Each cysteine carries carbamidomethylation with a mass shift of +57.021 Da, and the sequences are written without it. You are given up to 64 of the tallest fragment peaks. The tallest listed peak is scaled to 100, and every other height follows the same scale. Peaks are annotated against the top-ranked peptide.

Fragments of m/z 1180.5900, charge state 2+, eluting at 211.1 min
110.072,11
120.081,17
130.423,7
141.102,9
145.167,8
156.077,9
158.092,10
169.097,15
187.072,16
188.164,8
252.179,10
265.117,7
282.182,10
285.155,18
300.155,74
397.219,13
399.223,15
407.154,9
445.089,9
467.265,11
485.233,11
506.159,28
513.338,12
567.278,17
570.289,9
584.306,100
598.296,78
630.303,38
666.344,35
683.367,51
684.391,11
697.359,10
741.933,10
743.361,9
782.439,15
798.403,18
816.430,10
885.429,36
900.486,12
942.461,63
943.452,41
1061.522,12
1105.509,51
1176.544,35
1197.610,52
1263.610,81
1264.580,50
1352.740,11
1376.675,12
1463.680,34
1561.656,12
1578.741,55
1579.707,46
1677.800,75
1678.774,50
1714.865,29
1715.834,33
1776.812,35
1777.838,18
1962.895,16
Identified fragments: y1 +H = 156.077, y3 +LQ = 397.219, y5 +SN = 598.296, y6 +V = 697.359, y7 +T = 798.403, y8 +S = 885.429, y9 +G = 942.461, y10 +Y = 1105.509, y11 +A = 1176.544, y12 +S = 1263.610, y13 +L = 1376.675, y15 +DS = 1578.741, y16 +V = 1677.800, b2 +DA = 187.072, b3 +L = 300.155, b4 +V = 399.223, b6 +NA = 584.306, b7 +V = 683.367, b8 +V = 782.439, b6-NH3 = 567.278, b7-NH3 = 666.344, int(VNA) = 285.155, immonium H = 110.072
Putative peptide: DALVNAVVDSLSAYGSTVSNLQH
Confidence: 99%
Molecular formula: C101H162N28O37 | Calculated monoisotopic mass: 2359.1656 Da | Share of listed intensity explained: 55% | Species: Homo sapiens | Residues whose order the peaks leave open: D1-A2, N5-A6, D9-S10, S19-N20, L21-Q22

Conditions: The specimen is from Homo sapiens. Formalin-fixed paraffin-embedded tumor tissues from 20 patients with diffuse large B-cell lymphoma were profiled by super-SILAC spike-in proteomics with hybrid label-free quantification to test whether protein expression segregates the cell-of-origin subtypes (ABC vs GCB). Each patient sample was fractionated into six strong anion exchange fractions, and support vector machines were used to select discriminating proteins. Experimental condition: material: formalin-fixed paraffin-embedded tumor tissue; clinical group: diffuse large B-cell lymphoma; mixed: patient tumor and super-SILAC cell line standard; extract: tryptic peptides, strong anion exchange fractionation. Acquired with HCD fragmentation.